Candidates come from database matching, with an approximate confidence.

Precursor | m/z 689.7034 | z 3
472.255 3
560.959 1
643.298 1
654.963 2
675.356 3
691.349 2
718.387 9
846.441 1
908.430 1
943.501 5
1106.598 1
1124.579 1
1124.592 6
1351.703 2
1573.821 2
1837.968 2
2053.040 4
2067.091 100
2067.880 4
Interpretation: KEHVK(+86.04)VTSEPQPGFLER
Chance of being right: 30%
Other possibilities: K(+86.04)EHVKVTSEPQPGFLER, 5%; none of these, 65%
Precursor neutral mass: 2066.088 Da
Fragment ions (top candidate):
- y(8)++, 472.255
- b(11)++, 675.356
- y(6)+, 718.387
- y(7)+, 846.441
- y(8)+, 943.501
- b(9)+, 1124.592
- y(13)+, 1573.821
- prec+, 2067.091

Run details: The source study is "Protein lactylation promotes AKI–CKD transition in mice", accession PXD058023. The sample analysed here came from Mus musculus. The sample: material: kidney. Digestion of the proteins employed trypsin. MS/MS acquired on timsTOF Pro. The peak lists were processed by MaxQuant, which moves fragments of known charge to their 1+ m/z.